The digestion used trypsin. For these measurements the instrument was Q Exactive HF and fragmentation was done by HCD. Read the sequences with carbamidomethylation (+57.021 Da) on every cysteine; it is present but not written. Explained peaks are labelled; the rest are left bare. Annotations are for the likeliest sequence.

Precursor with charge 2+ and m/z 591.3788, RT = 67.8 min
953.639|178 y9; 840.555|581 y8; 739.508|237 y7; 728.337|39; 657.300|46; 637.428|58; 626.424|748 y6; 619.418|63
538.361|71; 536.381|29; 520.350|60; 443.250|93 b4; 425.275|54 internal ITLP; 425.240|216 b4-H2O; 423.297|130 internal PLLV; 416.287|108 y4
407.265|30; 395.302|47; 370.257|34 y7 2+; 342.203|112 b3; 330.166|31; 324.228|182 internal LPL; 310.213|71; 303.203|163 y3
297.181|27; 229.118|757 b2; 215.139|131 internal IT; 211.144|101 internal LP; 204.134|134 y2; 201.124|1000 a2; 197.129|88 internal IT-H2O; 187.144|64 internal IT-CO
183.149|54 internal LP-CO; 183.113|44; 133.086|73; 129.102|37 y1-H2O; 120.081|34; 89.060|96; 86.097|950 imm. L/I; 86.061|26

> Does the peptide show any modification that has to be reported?
The answer is no.

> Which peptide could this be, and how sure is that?
* DLITLPLLVGK	99%

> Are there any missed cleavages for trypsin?
Missed sites: 0.

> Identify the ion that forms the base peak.
Assignment for m/z 201.124: a2, i.e. the first 2 residues (DL), charge 1+, minus CO.